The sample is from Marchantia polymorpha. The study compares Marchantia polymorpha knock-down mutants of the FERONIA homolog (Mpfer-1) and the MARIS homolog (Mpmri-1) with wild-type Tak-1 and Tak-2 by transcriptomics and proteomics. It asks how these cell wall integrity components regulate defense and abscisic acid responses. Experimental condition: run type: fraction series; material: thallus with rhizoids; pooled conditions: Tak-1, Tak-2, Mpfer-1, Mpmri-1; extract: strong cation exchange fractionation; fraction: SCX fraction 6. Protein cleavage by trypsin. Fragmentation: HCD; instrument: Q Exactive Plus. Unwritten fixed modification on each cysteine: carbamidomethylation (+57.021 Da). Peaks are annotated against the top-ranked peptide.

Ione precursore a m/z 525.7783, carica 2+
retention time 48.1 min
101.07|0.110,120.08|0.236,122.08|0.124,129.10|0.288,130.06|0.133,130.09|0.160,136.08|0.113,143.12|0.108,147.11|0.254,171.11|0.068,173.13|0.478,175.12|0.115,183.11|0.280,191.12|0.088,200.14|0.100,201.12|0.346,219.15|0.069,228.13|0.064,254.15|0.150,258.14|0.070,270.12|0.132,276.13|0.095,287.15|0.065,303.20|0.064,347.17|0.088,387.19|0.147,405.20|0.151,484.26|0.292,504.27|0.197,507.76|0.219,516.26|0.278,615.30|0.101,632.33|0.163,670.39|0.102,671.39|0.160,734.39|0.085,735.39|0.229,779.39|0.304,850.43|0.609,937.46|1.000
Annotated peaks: 147.11 -> y_1 | 405.20 -> y_3 | 504.27 -> y_4 | 632.33 -> y_5 | 779.39 -> y_6 | 850.43 -> y_7 | 937.46 -> y_8 | 201.12 -> b_2 | 129.10 -> y_1-18 | 130.09 -> y_1-17 | 258.14 -> y_2-18 | 387.19 -> y_3-18 | 615.30 -> y_5-17 | 183.11 -> b_2-18 | 254.15 -> b_3-18 | 173.13 -> a_2 | 200.14 -> int. QV-28 | 228.13 -> int. QV | 347.17 -> int. AFQ | 101.07 -> immonium Q | 120.08 -> immonium F
Candidate sequences: {"ISAFQVEEK": 0.99}
Precursor error: +2.6 ppm
Explained intensity: 68%
Cleavages seen: 7 of 8
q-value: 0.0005
Protein: N-acetyltransferase domain-containing protein (AXG93_1952s1120, A0A176WNW5)
Protein positions: 404-412
Observed mass: 1049.542 Da